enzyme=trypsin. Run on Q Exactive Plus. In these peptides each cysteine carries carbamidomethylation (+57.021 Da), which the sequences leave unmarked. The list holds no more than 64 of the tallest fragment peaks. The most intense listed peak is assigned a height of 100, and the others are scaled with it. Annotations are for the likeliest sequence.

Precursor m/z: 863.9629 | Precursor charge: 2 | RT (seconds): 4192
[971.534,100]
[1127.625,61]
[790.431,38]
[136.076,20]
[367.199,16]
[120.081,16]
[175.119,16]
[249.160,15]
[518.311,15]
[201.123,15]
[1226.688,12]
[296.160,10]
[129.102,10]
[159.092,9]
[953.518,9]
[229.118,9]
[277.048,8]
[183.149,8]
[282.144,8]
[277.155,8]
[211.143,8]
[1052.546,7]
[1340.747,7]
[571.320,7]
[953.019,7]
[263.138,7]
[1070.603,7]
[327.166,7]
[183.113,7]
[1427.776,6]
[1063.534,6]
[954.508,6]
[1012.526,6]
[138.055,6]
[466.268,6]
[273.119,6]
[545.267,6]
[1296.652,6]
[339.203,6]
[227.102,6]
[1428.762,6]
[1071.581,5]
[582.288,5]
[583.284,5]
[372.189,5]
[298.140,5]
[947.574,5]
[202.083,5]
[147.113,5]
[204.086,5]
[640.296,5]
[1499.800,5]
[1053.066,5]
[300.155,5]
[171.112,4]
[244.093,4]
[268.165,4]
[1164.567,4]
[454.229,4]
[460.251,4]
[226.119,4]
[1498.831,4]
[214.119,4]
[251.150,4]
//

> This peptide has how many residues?
Residue count: 16.

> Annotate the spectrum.
y_1 at 175.119; y_4 at 518.311; y_8 at 971.534; y_9 at 1070.603; y_10 at 1127.625; y_11 at 1226.688; y_13 at 1427.776; b_2 at 229.118; b_3 at 300.155; y_8-H2O at 953.518; y_8-NH3 at 954.508; y_15-H2O++ at 790.431; b_3-H2O at 282.144; b_6-H2O at 582.288; b_7-NH3 at 640.296; a_2 at 201.123; VA internal at 171.112; PL-CO internal at 183.149; SN internal at 202.083; PL internal at 211.143; NV internal at 214.119; QD internal at 244.093; ASN internal at 273.119; PLQ internal at 339.203; VASN internal at 372.189; PLQD internal at 454.229

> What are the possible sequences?
EVASNVGVPLQDLMVR
Est. probability: 0.99

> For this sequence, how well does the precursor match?
The theoretical value, m/z 863.9615, yields a relative error of +1.7 ppm.

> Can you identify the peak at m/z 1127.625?
The peak at m/z 1127.625 comes from y_10, that is, the last 10 residues (GVPLQDLMVR), charge 1+.

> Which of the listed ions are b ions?
b2 and b3.

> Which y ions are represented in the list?
y1, y4, y8, y9, y10, y11 and y13.